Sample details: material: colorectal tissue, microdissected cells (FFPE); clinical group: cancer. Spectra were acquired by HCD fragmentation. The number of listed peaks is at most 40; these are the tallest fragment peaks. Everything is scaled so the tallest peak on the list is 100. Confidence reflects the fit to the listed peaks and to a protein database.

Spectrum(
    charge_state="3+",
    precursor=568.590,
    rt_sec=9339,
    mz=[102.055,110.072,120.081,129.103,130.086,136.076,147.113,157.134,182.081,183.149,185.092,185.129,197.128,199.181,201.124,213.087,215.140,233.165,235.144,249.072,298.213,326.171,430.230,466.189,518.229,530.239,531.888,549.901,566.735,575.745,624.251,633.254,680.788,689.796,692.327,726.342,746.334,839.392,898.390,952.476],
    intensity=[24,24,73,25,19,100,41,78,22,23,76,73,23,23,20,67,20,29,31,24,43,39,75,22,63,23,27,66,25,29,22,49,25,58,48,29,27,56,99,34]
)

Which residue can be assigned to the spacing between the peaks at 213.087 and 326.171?
Difference 113.084, in line with leucine or isoleucine (L/I) (residue mass 113.084).

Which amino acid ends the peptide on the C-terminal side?
It is cysteine (C).

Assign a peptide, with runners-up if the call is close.
* DPLLDDHGDFIRMC[Carbamidomethyl] 99%

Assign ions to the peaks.
110.07 imm H | 120.08 imm F | 185.09 a2+ | 213.09 b2+ | 326.17 b3+ | 466.19 y3+ | 518.23 y8++ | 566.74 y9-H2O++ | 575.75 y9++ | 624.25 y10-H2O++ | 633.25 y10++ | 680.79 y11-H2O++ | 689.80 y11++ | 726.34 y5+ | 746.33 y12++ | 898.39 y7+

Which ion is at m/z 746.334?
Identity of m/z 746.334: y12++ - the last 12 residues (LLDDHGDFIRMC), charge 2+.

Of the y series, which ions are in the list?
y3, y5, y7, y8, y9, y10, y11 and y12.

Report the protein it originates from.
Unconventional myosin-VI (MYO6, Q9UM54), residues 308 to 321.